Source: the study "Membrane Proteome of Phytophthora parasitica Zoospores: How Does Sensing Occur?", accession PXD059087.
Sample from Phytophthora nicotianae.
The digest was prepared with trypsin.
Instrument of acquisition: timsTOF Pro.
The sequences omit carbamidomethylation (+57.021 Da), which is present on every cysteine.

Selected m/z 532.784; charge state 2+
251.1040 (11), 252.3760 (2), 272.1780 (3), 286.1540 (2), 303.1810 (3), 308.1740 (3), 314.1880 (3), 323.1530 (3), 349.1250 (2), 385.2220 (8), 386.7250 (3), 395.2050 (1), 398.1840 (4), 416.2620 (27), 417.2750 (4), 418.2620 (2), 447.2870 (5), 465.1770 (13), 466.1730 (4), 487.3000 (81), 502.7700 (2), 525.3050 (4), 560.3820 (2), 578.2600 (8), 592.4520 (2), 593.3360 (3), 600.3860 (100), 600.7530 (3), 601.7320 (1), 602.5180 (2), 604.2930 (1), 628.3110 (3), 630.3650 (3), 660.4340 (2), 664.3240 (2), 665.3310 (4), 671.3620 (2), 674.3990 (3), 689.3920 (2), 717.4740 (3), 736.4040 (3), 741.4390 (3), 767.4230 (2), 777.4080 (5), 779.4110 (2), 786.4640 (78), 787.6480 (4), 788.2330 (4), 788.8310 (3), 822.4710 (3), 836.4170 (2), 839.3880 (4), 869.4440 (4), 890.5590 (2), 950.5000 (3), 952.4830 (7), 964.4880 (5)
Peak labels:
  303.1810 y3
  416.2620 y4
  487.3000 y5
  600.3860 y6
  786.4640 y7
  465.1770 b3
  578.2600 b4
  286.1540 y3-NH3
  385.2220 y7-NH3^2+
  251.1040 a2
Shortlist:
#1 DYWLALAGR: 99%
Calculated monoisotopic mass: 1063.5451 Da; Backbone bonds with an ion: 5 of 8; Order taken from the database: D1-Y2, A7-R9